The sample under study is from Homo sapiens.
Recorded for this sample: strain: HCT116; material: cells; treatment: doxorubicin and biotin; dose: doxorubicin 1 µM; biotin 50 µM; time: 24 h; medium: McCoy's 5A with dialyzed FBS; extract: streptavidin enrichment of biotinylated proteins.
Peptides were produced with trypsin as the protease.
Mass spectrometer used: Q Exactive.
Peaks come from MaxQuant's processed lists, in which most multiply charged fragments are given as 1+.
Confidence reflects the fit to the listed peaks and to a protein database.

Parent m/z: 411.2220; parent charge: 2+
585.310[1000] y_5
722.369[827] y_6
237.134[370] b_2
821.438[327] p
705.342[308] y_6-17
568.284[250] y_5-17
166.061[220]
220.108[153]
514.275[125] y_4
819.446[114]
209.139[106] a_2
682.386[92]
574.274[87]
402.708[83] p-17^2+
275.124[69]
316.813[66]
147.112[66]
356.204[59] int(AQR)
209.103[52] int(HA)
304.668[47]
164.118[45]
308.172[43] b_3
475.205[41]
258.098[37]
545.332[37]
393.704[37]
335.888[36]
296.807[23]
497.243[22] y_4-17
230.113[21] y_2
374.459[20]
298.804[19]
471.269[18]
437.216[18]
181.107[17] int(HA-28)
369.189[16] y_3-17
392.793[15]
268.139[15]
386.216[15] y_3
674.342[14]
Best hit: VHAQRPN - 99%
Modified residues: none
Chemical formula: C34H56N14O10
Calculated mass: 820.4304 Da
From protein: RNA-binding protein 26 (RBM26, Q5T8P6)
Location: 452-458
Neutral mass: 820.429 Da